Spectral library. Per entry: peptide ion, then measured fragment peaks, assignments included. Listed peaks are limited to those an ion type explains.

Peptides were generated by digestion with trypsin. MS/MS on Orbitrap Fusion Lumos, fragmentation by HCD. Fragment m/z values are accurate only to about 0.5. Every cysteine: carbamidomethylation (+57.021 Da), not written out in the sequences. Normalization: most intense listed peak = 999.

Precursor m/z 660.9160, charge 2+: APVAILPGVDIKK
169.02 210 b2+
240.14 50 a3+
268.20 336 b3+
275.21 53 y2+
311.24 67 a4+
339.18 364 b4+
388.36 56 y3+
424.34 133 a5+
452.31 302 b5+
453.28 36 b5+ iso1
503.37 66 y4+
565.43 124 b6+
566.42 55 b6+ iso1
625.55 99 y12++
738.52 43 y7-H2O+
756.51 999 y7+
757.47 290 y7+ iso1
851.58 33 y8-H2O+
869.63 498 y8+
870.52 184 y8+ iso1
982.66 277 y9+
983.64 143 y9+ iso1
1053.73 457 y10+
1054.70 237 y10+ iso1
1152.71 199 y11+
1153.79 112 y11+ iso1
Reliability: firm

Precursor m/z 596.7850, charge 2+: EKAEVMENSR
175.11 42 y1+
240.15 330 b2-H2O+
244.09 36 y2-H2O+
258.14 52 b2+
311.19 95 b3-H2O+
329.21 137 b3+
376.25 86 y3+
440.27 83 b4-H2O+
458.34 38 b4+
488.27 38 y4-NH3+
505.29 159 y4+
506.24 48 y4+ iso1
532.42 291 y9++
539.41 68 b5-H2O+
587.91 400 p-H2O++
636.33 413 y5+
637.32 131 y5+ iso1
735.40 369 y6+
736.41 154 y6+ iso1
846.47 44 y7-H2O+
864.44 382 y7+
865.42 151 y7+ iso1
917.48 34 y8-H2O+
918.43 46 y8-NH3+
935.49 999 y8+
936.45 453 y8+ iso1
Reliability: firm

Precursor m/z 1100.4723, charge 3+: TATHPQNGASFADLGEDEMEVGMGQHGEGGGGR
363.86 197 y8++
383.35 222 a4+
393.31 163 b4-H2O+
403.36 264 y5+
411.33 365 b4+
456.49 130 y10++
521.92 121 y11++
532.44 110 y6+
550.39 247 y12++
589.44 595 y7+
590.48 139 y7+ iso1
599.84 194 y13++
650.14 234 b13++
664.68 108 y14++
726.48 412 y8+
727.50 124 y8+ iso1
730.17 172 y15++ or y22+++
794.64 149 y16++
857.11 120 b17++
878.55 176 b9+
911.58 447 y10+
912.63 271 y10+ iso1
921.77 159 b18++
964.20 251 y29+++
965.60 168 b10+
1001.74 271 y20++
1009.90 145 y30+++
1042.67 240 y11+ or b20-H2O++
1082.65 120 y12-NH3+
1112.65 126 b11+
1183.72 178 b12+
1198.66 453 y13+
1199.63 232 y13+ iso1
1298.72 411 b13+
1299.70 253 b13+ iso1
1327.71 298 y14+
1328.65 198 y14+ iso1
1332.92 122 y27++
1411.74 214 b14+
1412.77 146 b14+ iso1
1445.51 999 y29++
1458.72 196 y15+
1459.70 133 y15+ iso1
1587.75 131 y16+
1588.68 109 y16+ iso1
1702.76 147 y17+
1888.85 189 y19+
1889.84 145 y19+ iso1
Reliability: firm

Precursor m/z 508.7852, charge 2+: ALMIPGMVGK
157.14 249 a2+
185.25 224 b2+
204.23 30 y2+
294.84 73 y6++
303.31 71 y3+
316.21 204 b3+
401.34 23 a4+
434.34 24 y4+
491.33 39 y5+
570.37 51 y6-H2O+
588.44 999 y6+
589.33 311 y6+ iso1
701.48 189 y7+
702.47 81 y7+ iso1
832.50 230 y8+
833.43 119 y8+ iso1
Reliability: firm